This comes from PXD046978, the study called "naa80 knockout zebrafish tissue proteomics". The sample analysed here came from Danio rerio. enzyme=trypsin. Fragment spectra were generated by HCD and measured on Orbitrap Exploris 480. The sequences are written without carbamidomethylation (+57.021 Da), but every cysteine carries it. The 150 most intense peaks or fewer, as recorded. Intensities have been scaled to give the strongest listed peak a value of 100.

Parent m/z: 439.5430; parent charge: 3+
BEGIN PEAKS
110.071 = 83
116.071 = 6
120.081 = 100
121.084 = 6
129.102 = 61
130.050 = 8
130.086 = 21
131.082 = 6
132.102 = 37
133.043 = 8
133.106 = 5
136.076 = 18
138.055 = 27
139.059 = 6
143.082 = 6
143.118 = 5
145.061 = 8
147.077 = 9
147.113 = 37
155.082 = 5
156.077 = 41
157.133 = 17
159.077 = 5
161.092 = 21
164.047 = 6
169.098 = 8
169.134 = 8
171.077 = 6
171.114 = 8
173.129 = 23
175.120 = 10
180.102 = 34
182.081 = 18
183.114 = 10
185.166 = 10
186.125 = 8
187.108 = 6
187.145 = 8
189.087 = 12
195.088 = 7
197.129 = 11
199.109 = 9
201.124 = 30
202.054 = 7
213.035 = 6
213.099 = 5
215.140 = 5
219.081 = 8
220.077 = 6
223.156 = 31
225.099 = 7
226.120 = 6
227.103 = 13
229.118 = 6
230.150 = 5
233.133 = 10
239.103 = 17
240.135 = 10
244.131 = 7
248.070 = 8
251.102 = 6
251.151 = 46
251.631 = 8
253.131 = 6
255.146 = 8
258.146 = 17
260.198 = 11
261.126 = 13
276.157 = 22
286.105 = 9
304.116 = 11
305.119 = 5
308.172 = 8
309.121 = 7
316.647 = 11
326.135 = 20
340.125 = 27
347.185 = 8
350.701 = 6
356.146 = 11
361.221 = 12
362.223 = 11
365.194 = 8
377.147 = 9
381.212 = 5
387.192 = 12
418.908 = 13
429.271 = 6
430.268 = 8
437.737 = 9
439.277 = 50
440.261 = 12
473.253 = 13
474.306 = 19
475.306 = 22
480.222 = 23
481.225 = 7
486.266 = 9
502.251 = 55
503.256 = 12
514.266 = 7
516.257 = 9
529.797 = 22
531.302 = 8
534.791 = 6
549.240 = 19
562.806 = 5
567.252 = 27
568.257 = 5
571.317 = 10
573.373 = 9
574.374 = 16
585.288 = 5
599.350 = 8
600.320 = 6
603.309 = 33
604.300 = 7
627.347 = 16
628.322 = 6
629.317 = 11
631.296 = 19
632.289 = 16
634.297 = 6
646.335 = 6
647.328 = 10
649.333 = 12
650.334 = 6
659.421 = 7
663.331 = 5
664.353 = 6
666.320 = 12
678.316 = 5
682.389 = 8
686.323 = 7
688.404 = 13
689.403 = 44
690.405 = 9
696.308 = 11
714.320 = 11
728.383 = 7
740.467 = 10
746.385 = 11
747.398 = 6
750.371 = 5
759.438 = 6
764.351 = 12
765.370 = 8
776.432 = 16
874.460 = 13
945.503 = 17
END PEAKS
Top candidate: HLNDSFTPEEK 0.99
Elemental formula: C57H85N15O21 | Calculated mass: 1315.6044 Da | Error: +2.1 ppm | Matched intensity: 32% | Bonds covered: 8 of 10 | Order not fixed by the main ion series: H1-L2, P8-E9
Fragment assignments:
imm. F	120.081
imm. H	110.071
y1-H2O	129.102
y4	502.251
b2	251.151
y1	147.113
a2	223.156
b5	567.252
b4	480.222
y2	276.157
y1-NH3	130.086
b5-H2O	549.240
y2-H2O	258.146
y3-H2O	387.192
y4 isotope	503.256
b6	714.320
int(PEE)	356.146
b6-H2O	696.308
b3-H2O	347.185
y4 2+	251.631
b3	365.194
a6	686.323
b4 isotope	481.225
imm. F isotope	121.084
y5-H2O	585.288
b5 isotope	568.257
y6	750.371